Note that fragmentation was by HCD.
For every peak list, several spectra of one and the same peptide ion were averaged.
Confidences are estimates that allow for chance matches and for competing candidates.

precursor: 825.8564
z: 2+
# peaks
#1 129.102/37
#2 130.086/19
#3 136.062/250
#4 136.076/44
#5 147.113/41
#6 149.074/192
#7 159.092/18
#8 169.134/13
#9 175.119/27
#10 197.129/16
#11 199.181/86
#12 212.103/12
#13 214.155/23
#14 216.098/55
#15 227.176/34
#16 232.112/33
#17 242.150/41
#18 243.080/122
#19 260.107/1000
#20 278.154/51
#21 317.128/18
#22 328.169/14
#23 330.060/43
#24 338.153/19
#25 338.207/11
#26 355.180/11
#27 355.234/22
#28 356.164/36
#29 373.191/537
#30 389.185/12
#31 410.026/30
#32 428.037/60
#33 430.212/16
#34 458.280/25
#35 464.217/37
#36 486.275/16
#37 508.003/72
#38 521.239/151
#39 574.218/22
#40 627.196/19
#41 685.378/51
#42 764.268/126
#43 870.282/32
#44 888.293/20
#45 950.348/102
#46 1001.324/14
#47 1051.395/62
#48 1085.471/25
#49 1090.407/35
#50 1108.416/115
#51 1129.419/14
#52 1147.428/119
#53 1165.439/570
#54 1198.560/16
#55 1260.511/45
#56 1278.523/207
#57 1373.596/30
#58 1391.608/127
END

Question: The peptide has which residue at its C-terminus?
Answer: K (lysine).

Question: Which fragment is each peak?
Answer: 129.10 -> y1-H2O, 130.09 -> y1-NH3, 136.08 -> Imm-Y, 147.11 -> y1, 159.09 -> Imm-W, 199.18 -> internal LI-CO, 214.16 -> internal QL-CO, 216.10 -> internal GGT, 227.18 -> internal LI, 232.11 -> a2, 242.15 -> internal QL, 243.08 -> b2-NH3, 260.11 -> b2, 278.15 -> y2, 355.18 -> b3-H2O, 355.23 -> internal QLI, 356.16 -> b3-NH3, 373.19 -> b3, 389.19 -> y3-H2O, 458.28 -> a4, 464.22 -> y4, 486.28 -> b4, 521.24 -> y5, 574.22 -> y10-H2O++, 764.27 -> y6, 950.35 -> y7, 1051.40 -> y8, 1090.41 -> y9-H2O, 1108.42 -> y9, 1147.43 -> y10-H2O, 1165.44 -> y10, 1260.51 -> y11-H2O, 1278.52 -> y11, 1391.61 -> y12

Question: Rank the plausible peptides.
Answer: MQLIGGTWY(+79.97)GGEMK (0.99)

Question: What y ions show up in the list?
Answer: y1, y2, y4, y5, y6, y7, y8, y9, y10, y11 and y12.